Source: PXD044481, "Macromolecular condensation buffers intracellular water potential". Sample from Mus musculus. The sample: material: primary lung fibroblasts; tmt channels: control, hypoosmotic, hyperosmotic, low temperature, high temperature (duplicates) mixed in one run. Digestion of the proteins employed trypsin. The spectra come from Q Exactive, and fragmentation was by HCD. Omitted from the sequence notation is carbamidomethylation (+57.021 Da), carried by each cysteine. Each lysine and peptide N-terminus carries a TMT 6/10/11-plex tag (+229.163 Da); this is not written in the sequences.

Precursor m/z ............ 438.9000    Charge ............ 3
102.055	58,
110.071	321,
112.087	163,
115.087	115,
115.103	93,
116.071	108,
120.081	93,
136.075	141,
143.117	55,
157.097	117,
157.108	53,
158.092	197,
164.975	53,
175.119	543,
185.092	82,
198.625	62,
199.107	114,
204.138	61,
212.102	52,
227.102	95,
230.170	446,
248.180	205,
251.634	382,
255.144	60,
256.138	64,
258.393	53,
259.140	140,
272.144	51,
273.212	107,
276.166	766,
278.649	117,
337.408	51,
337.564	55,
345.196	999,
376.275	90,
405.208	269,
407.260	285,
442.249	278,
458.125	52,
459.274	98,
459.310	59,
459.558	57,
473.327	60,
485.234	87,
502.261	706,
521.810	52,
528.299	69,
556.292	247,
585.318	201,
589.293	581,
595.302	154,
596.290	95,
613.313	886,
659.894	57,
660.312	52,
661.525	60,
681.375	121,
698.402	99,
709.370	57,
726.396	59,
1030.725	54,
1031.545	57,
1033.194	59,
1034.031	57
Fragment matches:
  102.055 Imm-E
  112.087 Imm-R-NH3
  157.097 int SP-CO
  157.108 y(1)-H2O+
  158.092 y(1)-NH3+
  175.119 y(1)+
  185.092 int SP
  199.107 int PE-CO
  212.102 int PN
  227.102 int PE
  230.170 intact tag
  251.634 y(4)++
  259.140 y(2)-NH3+
  276.166 y(2)+
  345.196 b(1)+
  405.208 y(3)+
  442.249 b(2)+
  485.234 y(4)-NH3+
  502.261 y(4)+
  528.299 a(3)+
  556.292 b(3)+
  585.318 a(4)+
  589.293 y(5)+
  595.302 b(4)-H2O+
  596.290 b(4)-NH3+
  613.313 b(4)+
  698.402 a(5)+
  709.370 b(5)-NH3+
  726.396 b(5)+
Proposed peptide: DPNGLSPETR (prob. 0.99)
Chemical formula: C52[13C]4H92N15[15N]O20 | Theoretical neutral mass: 1313.6778 Da | Matched intensity: 72% | Bonds covered: 9 of 9 | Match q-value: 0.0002 | Observed mass: 1313.678 Da | Residues whose order the peaks leave open: none